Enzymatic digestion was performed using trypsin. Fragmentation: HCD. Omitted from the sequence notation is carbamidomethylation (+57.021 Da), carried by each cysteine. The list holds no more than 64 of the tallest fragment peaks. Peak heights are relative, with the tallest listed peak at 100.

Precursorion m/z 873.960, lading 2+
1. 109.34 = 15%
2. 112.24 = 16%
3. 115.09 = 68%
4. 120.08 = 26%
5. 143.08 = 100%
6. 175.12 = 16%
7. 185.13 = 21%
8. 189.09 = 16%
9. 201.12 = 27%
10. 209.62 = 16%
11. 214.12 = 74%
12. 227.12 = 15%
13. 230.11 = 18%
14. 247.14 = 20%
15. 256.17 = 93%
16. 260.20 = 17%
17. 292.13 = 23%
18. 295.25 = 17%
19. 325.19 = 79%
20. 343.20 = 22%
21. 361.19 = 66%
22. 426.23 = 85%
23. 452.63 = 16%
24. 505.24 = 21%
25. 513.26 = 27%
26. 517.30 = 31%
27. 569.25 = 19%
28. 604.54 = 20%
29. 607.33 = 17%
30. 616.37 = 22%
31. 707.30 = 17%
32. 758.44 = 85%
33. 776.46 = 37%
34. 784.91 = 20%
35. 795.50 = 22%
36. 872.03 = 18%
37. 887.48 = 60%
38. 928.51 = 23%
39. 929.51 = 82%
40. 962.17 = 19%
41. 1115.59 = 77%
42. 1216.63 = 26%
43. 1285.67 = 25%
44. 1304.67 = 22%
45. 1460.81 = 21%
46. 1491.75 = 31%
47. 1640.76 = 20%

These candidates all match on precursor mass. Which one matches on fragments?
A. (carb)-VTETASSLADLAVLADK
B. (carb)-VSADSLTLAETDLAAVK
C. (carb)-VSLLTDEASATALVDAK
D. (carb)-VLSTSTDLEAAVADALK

D

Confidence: 0.99
Ions assigned:
a1: 115.09
b1: 143.08
int AL: 185.13
int ST: 189.09
int LS: 201.12
b2: 256.17
y2: 260.20
b3-H2O: 325.19
b3: 343.20
b4-H2O: 426.23
b5-H2O: 513.26
y5: 517.30
y6: 616.37
y8: 758.44
y9: 887.48
y11: 1115.59
y12: 1216.63
y13-H2O: 1285.67
y15: 1491.75